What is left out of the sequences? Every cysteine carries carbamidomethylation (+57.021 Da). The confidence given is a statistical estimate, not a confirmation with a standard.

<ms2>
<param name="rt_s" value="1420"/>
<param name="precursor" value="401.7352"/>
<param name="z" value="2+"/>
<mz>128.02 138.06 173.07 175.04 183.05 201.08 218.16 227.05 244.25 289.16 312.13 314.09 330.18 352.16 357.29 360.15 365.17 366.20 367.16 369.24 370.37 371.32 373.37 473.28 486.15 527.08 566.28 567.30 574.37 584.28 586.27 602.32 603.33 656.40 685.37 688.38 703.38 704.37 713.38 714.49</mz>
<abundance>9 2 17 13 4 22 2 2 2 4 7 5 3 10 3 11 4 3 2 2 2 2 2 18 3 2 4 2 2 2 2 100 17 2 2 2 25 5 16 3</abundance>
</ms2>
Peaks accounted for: 218.16 is y2 | 289.16 is y3 | 360.15 is y4 | 473.28 is y5 | 602.32 is y6 | 703.38 is y7 | 352.16 is y7++ | 201.08 is b2 | 330.18 is b3 | 656.40 is b7 | 584.28 is y6-H2O | 685.37 is y7-H2O | 183.05 is b2-H2O | 312.13 is b3-H2O | 173.07 is a2 | 603.33 is y6 iso1 | 704.37 is y7 iso1
Assignment: VTEIAAAK
Match confidence: very high
Elemental formula: C35H63N9O12
Calculated mass: 801.4596 Da
Matched intensity: 73%
Bonds covered: 7 of 7
Source protein: ABC transporter domain-containing protein (mhp395, Q600Q9)
Organism: Mesomycoplasma hyopneumoniae

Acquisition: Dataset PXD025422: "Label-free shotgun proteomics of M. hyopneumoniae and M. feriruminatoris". The study's record names Mesomycoplasma hyopneumoniae 232 and Mycoplasma feriruminatoris. Sample details: strain: 232; material: cells; medium: Hayflick medium without glucose with 0.5% sodium pyruvate; time: 48 h growth. Peptides were produced with trypsin as the protease. Tandem mass spectra were obtained on LTQ Orbitrap Velos by means of CID fragmentation. The fragment scans are low resolution (about ±0.5 m/z).